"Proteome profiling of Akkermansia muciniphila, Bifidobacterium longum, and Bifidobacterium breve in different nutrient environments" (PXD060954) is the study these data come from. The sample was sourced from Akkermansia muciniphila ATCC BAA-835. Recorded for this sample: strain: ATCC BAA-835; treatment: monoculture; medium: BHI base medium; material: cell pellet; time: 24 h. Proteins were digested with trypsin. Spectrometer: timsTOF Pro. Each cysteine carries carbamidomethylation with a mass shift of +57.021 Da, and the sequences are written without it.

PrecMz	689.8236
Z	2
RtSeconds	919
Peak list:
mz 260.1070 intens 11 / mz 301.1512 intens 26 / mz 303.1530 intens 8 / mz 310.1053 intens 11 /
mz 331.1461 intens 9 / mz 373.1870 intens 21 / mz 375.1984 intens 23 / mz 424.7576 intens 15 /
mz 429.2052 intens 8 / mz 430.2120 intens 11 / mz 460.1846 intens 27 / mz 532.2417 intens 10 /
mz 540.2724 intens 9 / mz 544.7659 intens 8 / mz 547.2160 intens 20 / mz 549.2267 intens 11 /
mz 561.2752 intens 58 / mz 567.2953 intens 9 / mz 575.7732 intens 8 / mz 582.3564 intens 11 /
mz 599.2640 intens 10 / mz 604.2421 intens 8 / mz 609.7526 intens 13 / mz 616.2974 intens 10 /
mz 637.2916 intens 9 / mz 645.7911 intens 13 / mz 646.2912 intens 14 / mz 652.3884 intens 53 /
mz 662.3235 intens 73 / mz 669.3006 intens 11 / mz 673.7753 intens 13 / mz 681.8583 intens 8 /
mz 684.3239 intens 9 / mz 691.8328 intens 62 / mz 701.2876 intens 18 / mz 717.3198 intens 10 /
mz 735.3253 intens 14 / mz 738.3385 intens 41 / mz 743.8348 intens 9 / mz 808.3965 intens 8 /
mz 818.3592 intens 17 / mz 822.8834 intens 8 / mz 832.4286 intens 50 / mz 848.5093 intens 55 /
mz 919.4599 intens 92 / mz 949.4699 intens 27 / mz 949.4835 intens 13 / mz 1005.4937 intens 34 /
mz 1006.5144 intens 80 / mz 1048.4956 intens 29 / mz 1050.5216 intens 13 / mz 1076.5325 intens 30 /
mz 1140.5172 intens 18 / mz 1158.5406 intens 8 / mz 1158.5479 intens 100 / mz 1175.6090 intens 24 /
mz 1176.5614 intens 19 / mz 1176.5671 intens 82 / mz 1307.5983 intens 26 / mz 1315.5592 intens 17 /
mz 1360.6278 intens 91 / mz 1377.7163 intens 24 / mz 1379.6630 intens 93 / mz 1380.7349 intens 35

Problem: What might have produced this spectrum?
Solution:
1. AMQESGLTWAER (prob. 0.99)

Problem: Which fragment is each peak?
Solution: b3+ = 331.1461; y3+ = 375.1984; b4+ = 460.1846; b5+ = 547.2160; y4+ = 561.2752; b6+ = 604.2421; y11-NH3++ = 645.7911; y11-NH3++ M+1 = 646.2912; y5+ = 662.3235; b7+ = 717.3198; b8+ = 818.3592; y7+ = 832.4286; y8+ = 919.4599; y9+ = 1048.4956; y10-H2O+ = 1158.5479; y10+ = 1176.5671; y11+ = 1307.5983
Apparently also in the isolation window: AFEEHSPSGFEPVAVAVHR, 3+, precursor 689.34. Ions: y6+ = 652.3884; b6+ = 701.2876; y8+ = 848.5093; b12+ = 1315.5592